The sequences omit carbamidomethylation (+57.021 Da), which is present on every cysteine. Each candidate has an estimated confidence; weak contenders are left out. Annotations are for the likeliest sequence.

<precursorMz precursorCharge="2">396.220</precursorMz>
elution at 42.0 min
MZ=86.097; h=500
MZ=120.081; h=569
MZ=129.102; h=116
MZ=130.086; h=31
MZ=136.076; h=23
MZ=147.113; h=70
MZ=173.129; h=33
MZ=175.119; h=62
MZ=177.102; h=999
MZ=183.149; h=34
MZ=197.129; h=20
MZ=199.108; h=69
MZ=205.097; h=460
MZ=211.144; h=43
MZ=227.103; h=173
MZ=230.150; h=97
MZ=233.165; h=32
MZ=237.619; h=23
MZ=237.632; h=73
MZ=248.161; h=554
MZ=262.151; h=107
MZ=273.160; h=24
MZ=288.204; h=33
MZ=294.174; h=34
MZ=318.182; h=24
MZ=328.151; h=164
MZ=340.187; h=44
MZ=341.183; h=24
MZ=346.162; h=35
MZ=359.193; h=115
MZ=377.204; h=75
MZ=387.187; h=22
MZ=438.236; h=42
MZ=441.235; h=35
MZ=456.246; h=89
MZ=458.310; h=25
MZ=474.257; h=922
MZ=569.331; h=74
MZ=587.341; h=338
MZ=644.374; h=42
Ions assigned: y1 147.113, y2 248.161, y3 377.204, y4 474.257, y4(2+) 237.632, y5 587.341, y5(2+) 294.174, b2 205.097, b3 318.182, y1-H2O 129.102, y1-NH3 130.086, y2-H2O 230.150, y3-H2O 359.193, y4-H2O 456.246, y5-H2O 569.331, a2 177.102, internal-LP-CO 183.149, internal-PE-CO 199.108, internal-LP 211.144, internal-PE 227.103, internal-PET 328.151, internal-LPE 340.187, internal-LPET 441.235, immonium L/I 86.097, immonium F 120.081
Putative IDs:
- GFLPETK: 70%

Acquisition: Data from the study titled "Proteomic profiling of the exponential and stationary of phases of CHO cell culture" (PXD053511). Sample origin: Cricetulus griseus. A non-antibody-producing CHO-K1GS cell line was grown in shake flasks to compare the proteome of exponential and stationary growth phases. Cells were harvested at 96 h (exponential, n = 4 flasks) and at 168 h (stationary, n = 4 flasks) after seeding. Conditions of this sample: strain: CHO-K1GS (non-antibody producing); material: cell pellet; medium: CD FortiCHO with 4 mM L-glutamine; treatment: cycloheximide before harvest; dose: 100 µg/ml for 5 min; time: 96 h (exponential phase). Digestion: trypsin. Acquisition: HCD on Orbitrap Eclipse.